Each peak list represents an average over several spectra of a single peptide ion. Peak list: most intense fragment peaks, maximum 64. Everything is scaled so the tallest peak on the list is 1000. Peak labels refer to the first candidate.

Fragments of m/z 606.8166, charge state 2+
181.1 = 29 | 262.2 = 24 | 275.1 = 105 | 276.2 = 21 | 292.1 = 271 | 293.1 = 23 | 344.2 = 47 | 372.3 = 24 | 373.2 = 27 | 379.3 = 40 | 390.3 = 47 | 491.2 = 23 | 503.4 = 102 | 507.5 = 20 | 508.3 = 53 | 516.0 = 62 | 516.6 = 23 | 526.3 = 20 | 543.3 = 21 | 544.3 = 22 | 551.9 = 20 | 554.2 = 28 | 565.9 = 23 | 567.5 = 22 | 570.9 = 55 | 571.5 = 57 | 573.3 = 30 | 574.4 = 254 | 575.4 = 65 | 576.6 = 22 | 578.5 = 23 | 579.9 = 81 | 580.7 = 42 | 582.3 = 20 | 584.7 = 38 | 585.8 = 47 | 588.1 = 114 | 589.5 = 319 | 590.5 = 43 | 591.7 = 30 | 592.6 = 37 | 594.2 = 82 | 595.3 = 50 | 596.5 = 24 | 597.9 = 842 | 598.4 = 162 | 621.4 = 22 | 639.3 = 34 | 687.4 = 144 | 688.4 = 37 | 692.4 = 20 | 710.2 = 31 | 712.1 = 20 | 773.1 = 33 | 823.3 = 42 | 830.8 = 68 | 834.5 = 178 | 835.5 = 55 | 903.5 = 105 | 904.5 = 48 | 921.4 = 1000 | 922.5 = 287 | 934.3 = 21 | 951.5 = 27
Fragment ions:
y2 262.2
b2-NH3 275.1
b2 292.1
y3-NH3 373.2
b3 379.3
y3 390.3
y4 503.4
b4-H2O 508.3
b4 526.3
y5 574.4
y5 M+1 575.4
parent-H2O 2+ 597.9
b5-H2O 621.4
b5 639.3
y6 687.4
y6 M+1 688.4
b6-H2O 692.4
b7 823.3
y7 834.5
y7 M+1 835.5
y8-H2O 903.5
y8 921.4
y8 M+1 922.5
b8 951.5
Plausible peptides:
- YQSFIALQDK [confident, 99%]
Modifications: none
Chemical formula: C56H85N13O17
Explained intensity: 67%
Cleavages seen: 7 of 9
Species: Schizosaccharomyces pombe
Stretches of unproven order: Y1-Q2, D9-K10

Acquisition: The material is from Schizosaccharomyces pombe. Acquired with CID fragmentation. Fragment tolerance: 0.5 m/z.